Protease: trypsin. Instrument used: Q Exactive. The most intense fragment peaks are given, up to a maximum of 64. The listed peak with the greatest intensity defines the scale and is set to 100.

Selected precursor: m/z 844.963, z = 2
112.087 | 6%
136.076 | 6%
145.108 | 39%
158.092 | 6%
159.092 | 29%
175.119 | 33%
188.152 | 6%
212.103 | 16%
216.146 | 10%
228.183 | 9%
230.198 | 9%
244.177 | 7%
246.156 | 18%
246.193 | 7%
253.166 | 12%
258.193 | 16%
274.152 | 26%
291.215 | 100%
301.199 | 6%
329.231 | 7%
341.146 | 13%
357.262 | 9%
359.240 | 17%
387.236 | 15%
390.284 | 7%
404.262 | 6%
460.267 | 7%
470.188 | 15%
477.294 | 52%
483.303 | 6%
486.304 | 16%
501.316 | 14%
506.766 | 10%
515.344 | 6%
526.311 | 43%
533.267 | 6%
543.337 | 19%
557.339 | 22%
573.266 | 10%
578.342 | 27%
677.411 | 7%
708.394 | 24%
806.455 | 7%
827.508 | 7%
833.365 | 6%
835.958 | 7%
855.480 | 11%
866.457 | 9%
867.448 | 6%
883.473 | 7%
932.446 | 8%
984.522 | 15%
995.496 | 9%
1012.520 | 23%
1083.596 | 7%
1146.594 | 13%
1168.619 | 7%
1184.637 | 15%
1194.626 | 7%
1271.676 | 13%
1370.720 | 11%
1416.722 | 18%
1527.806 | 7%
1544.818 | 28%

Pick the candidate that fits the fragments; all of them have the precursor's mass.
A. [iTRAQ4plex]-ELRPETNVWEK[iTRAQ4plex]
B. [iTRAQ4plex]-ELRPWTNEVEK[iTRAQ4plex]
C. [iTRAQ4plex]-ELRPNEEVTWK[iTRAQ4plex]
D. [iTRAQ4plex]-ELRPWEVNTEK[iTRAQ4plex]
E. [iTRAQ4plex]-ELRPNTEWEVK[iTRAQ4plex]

Candidate C: [iTRAQ4plex]-ELRPNEEVTWK[iTRAQ4plex]. The matched b and y ions number 8 for A, 6 for B, 13 for C, 7 for D and 9 for E.

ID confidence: 99%
What each peak is:
112.087  immonium R-NH3
145.108  cleaved tag
159.092  immonium W
212.103  internal-PN
246.156  a1
274.152  b1
291.215  y1
341.146  internal-PNE
359.240  a2
387.236  b2
460.267  y2-NH3
470.188  internal-PNEE
477.294  y2
506.766  b7^2
515.344  a3
526.311  b3-NH3
543.337  b3
578.342  y3
677.411  y4
708.394  y10^2
806.455  y5
835.958  precursor-H2O^2
855.480  a6
866.457  b6-NH3
883.473  b6
984.522  a7
995.496  b7-NH3
1012.520  b7
1146.594  y8
1194.626  b9-H2O